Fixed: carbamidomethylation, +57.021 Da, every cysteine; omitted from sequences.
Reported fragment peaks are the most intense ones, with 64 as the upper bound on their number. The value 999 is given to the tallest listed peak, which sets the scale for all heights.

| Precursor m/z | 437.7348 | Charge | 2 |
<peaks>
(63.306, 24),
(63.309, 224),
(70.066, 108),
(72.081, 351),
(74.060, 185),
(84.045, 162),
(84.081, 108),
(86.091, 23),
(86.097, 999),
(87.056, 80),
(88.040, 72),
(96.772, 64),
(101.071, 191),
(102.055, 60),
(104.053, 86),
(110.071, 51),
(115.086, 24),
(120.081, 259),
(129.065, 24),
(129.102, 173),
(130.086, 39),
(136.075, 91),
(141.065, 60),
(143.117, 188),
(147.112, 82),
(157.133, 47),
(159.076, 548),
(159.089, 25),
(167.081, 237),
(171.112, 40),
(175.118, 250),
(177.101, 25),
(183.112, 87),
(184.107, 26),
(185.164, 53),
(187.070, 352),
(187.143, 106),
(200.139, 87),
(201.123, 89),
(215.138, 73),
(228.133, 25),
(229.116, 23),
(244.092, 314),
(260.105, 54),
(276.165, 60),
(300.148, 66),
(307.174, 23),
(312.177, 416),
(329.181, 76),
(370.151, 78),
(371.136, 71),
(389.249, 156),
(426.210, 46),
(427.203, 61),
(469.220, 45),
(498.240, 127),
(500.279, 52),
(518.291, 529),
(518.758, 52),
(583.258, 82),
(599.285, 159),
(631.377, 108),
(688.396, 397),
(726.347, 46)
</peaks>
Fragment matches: 175.118 [y1] | 276.165 [y2] | 389.249 [y3] | 518.291 [y4] | 631.377 [y5] | 244.092 [b2] | 500.279 [y4-H2O] | 102.055 [a1] | 329.181 [a3] | 74.060 [T immonium] | 84.045 [E-H2O immonium] | 86.097 [L/I immonium] | 87.056 [N immonium]
Interpretation: ENIELTR
Reliability: 98%
Not ruled out: none in contention
Molecular formula: C36H63N11O14
Monoisotopic mass: 873.4556 Da
Precursor mass error: -0.6 ppm
Cleavages seen: 5 of 6
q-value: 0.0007
Measured neutral mass: 873.455 Da
Order not fixed by the main ion series: E1-N2

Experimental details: Sample details: organism: Synechococcus; treatment: cyanophage infection. Protease for the digest: trypsin. MS/MS on Q Exactive, fragmentation by HCD.